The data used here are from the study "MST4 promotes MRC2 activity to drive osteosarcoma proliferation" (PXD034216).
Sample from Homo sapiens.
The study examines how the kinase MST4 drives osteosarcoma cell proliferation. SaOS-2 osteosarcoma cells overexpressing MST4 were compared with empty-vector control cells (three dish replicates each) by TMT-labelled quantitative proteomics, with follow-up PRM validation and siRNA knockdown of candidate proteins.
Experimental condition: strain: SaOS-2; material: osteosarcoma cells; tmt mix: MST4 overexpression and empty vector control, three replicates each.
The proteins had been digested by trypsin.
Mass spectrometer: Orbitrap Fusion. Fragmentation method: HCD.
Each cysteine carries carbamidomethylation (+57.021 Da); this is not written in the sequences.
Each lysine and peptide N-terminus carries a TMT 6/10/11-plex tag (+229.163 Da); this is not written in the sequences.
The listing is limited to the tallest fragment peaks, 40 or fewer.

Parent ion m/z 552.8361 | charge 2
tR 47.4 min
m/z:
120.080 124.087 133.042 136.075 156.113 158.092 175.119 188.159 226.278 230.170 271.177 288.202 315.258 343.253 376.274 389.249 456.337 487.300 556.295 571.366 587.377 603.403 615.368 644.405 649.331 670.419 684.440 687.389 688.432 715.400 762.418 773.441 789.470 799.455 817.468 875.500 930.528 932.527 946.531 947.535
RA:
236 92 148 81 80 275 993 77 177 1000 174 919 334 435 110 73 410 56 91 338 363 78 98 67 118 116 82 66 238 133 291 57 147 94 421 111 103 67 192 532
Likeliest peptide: ILMTELR (99%)
Modified residues: only the fixed ones
Theoretical neutral mass: 1103.6576 Da
Precursor error: +0.1 ppm
Matched intensity: 64%
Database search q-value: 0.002
From protein: DmX-like protein 2 (DMXL2, Q8TDJ6)
Protein's organism: Homo sapiens
Residues the ladder does not order: T4-E5
Fragment annotation:
175.119	y1
288.202	y2
649.331	y5
762.418	y6
343.253	b1
456.337	b2
587.377	b3
817.468	b5
158.092	y1-17
271.177	y2-17
670.419	b4-18
799.455	b5-18
315.258	a1
789.470	a5
230.170	intact tag